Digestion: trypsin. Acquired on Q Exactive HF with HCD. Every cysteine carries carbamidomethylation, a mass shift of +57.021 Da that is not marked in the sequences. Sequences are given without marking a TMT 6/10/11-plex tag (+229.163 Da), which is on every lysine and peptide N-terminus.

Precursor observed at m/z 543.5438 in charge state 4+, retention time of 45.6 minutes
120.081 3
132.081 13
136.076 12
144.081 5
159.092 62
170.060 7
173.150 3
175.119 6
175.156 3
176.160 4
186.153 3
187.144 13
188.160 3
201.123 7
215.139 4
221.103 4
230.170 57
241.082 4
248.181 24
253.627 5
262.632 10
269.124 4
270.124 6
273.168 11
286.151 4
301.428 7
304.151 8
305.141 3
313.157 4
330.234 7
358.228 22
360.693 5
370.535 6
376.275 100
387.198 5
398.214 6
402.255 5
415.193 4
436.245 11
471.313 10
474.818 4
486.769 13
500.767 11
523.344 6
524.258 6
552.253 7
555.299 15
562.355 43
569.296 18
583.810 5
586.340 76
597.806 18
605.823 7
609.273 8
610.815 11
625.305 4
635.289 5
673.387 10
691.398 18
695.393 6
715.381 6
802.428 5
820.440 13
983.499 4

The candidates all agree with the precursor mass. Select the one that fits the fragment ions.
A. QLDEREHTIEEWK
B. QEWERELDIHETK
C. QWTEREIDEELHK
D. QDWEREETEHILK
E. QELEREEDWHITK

A; QLDEREHTIEEWK. How many b and y ions match? 11 for A, 2 for B, 2 for C, 2 for D and 2 for E.

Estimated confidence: 99%
Fragment assignments: 159.092: imm(W); 187.144: TI-CO internal; 215.139: TI internal; 230.170: whole tag; 273.168: y2-NH3++; 286.151: ER internal; 330.234: a1; 358.228: b1; 376.275: y1; 415.193: ERE internal; 436.245: b5++; 471.313: b2; 500.767: b6++; 524.258: REHT internal; 552.253: EREH internal; 562.355: y2; 569.296: b7++; 586.340: b3; 610.815: b8-H2O++; 673.387: y3-H2O; 691.398: y3; 715.381: b4; 802.428: y4-H2O; 820.440: y4; 983.499: b6-NH3